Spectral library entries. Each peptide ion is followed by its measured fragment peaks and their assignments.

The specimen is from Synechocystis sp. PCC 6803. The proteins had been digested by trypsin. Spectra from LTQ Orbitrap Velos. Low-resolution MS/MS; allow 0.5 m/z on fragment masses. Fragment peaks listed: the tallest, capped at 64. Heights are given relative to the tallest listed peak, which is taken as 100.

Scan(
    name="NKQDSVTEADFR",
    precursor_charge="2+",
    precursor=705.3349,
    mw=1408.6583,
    peak_list=[(688.28, 100), (696.57, 96, "precursor-H2O 2+"), (1088.46, 56, "b10"), (687.26, 55), (322.45, 50), (1039.63, 40, "y9"), (1167.54, 37, "y10"), (697.36, 35), (1089.43, 33, "b10 iso1"), (1168.60, 30, "y10 iso1"), (653.54, 24), (1040.53, 22, "y9 iso1"), (924.48, 22, "y8"), (738.40, 20, "y6"), (648.48, 20, "y11 2+"), (686.62, 18), (486.32, 18, "b4"), (1150.54, 16, "y10-NH3"), (925.45, 16, "y8 iso1"), (673.38, 16), (739.38, 14), (980.45, 13), (508.24, 13, "y4"), (533.14, 12), (1054.43, 12), (624.51, 11), (1071.48, 11, "b10-NH3"), (1090.59, 11), (577.28, 11), (903.43, 10), (1149.86, 10), (981.51, 10), (837.46, 9, "y7"), (1041.50, 8), (353.56, 8), (323.38, 7), (1169.52, 7), (576.21, 7), (957.43, 6), (469.30, 6, "b4-NH3"), (528.22, 6), (371.54, 6), (226.24, 6, "b2-NH3"), (262.24, 6), (414.59, 6), (470.21, 6), (243.13, 6, "b2"), (550.36, 6), (559.28, 5), (459.32, 5), (955.55, 5, "b9-H2O"), (305.46, 5), (926.52, 5), (423.57, 4), (430.50, 4), (1259.47, 4), (372.35, 4), (1162.74, 4), (869.68, 4), (885.23, 4), (1151.62, 4, "y10-NH3 iso1"), (972.37, 4), (919.69, 4), (840.83, 4)]
)
Est. probability: 99%

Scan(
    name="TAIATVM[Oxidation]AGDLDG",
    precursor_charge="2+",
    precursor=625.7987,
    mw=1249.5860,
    peak_list=[(616.49, 100, "precursor-H2O 2+"), (1051.42, 62), (694.26, 52, "y7"), (894.40, 38, "y9"), (965.41, 36, "y10"), (793.36, 36, "y8"), (607.47, 33), (539.30, 27, "b6-H2O"), (608.27, 27), (1052.45, 25), (748.41, 25), (547.21, 23, "y6"), (617.30, 23), (947.42, 22, "b10"), (579.37, 22), (704.33, 21, "b7"), (458.37, 20, "b5"), (1060.49, 20, "b11"), (557.30, 20, "b6"), (505.27, 20), (775.37, 19, "b8"), (460.33, 18), (835.40, 18), (347.55, 15), (357.51, 15), (819.38, 13), (686.47, 11), (286.34, 10), (936.47, 10), (718.33, 9), (749.36, 9), (836.38, 9), (502.25, 9), (609.31, 8), (1018.45, 8), (415.40, 8), (903.45, 8), (232.18, 8), (790.52, 7), (476.27, 7, "y5"), (677.30, 7), (440.44, 6), (1053.46, 6), (1019.49, 6), (199.14, 5), (890.37, 5), (757.39, 5, "b8-H2O"), (832.46, 5, "b9"), (948.53, 5, "b10 iso1"), (937.50, 4), (676.24, 4, "y7-H2O"), (820.55, 4), (345.55, 4), (422.44, 4), (1042.47, 4, "b11-H2O"), (837.47, 4), (949.48, 4), (895.43, 3, "y9 iso1"), (966.39, 3, "y10 iso1"), (298.51, 3), (401.49, 3), (229.25, 3), (1103.50, 3), (329.65, 3)]
)
Est. probability: 99%